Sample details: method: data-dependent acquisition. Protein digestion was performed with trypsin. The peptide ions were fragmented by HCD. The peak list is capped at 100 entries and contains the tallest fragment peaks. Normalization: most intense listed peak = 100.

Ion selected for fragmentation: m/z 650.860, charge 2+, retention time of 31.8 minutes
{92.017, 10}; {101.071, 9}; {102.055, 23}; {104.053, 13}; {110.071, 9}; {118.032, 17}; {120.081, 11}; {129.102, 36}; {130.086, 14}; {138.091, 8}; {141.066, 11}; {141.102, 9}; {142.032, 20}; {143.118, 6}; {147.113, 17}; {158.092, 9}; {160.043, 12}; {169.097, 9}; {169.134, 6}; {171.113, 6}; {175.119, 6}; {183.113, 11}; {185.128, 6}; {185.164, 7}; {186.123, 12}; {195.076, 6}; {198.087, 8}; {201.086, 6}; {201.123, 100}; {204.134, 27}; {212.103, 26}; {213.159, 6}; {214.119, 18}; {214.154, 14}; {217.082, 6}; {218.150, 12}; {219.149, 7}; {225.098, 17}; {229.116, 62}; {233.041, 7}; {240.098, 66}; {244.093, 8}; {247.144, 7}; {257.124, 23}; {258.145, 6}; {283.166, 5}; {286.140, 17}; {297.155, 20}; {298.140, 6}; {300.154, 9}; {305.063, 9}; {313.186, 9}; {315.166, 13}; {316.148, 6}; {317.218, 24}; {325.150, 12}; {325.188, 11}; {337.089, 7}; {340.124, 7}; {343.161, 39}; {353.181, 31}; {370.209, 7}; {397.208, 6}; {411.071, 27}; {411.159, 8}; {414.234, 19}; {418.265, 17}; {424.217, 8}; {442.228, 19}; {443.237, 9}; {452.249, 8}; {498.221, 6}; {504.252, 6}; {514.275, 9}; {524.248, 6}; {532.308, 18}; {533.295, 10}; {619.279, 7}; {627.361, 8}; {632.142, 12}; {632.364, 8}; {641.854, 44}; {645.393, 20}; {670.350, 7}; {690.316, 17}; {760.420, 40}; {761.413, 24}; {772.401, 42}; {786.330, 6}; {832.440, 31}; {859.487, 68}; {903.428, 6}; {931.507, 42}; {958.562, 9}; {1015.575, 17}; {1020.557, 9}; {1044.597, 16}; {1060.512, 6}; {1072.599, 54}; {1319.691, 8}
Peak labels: nothing assigned
Shortlist: no peptide assigned